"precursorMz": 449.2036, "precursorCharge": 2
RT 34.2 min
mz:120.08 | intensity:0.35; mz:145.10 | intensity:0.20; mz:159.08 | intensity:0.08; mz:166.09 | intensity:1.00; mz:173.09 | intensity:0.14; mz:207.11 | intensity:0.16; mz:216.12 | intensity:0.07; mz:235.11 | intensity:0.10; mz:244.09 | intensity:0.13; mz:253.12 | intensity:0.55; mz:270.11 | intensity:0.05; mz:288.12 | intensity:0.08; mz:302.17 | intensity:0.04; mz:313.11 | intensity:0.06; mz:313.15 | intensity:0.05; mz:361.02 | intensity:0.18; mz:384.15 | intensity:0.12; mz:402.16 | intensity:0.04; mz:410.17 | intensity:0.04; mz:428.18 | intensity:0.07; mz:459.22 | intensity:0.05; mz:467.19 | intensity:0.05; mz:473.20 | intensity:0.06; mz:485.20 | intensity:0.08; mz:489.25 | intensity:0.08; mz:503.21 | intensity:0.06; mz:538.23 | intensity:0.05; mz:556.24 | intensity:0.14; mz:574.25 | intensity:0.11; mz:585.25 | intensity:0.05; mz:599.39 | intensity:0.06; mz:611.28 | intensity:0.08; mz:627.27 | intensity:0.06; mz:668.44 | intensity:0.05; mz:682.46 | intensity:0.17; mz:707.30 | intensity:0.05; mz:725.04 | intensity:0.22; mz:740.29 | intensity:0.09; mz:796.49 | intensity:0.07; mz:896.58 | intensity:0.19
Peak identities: 166.09 -> y1 | 253.12 -> y2 | 173.09 -> b2 | 288.12 -> b3 | 503.21 -> b5 | 574.25 -> b6 | 235.11 -> y2-18 | 707.30 -> y7-18 | 270.11 -> b3-18 | 485.20 -> b5-18 | 556.24 -> b6-18 | 627.27 -> b7-18 | 145.10 -> a2 | 159.08 -> internal SA | 244.09 -> internal DQ | 402.16 -> internal ADQS
Shortlist:
  TADQSAASF: 0.99
Precursor mass error: +5.6 ppm | Explained intensity: 54% | Bond coverage: 6 of 8 | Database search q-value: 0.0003 | Source protein: Integrin alpha-1 (ITGA1, P56199) | Protein's organism: Homo sapiens

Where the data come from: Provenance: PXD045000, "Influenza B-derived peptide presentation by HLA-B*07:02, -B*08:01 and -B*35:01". The sample derives from Homo sapiens. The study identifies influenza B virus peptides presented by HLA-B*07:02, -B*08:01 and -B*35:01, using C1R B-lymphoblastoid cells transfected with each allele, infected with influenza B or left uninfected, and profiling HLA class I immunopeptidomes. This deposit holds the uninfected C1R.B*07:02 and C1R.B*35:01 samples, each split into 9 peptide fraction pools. Conditions of this sample: strain: C1R.B*35:01; material: B-lymphoblastoid cells; genotype: transfected with HLA-B*35:01; treatment: uninfected; extract: HLA class I peptides immunopurified with W6/32 antibody; fraction: pool 8. No protease digestion was performed before the peptides were measured. The instrument in this experiment was Q Exactive.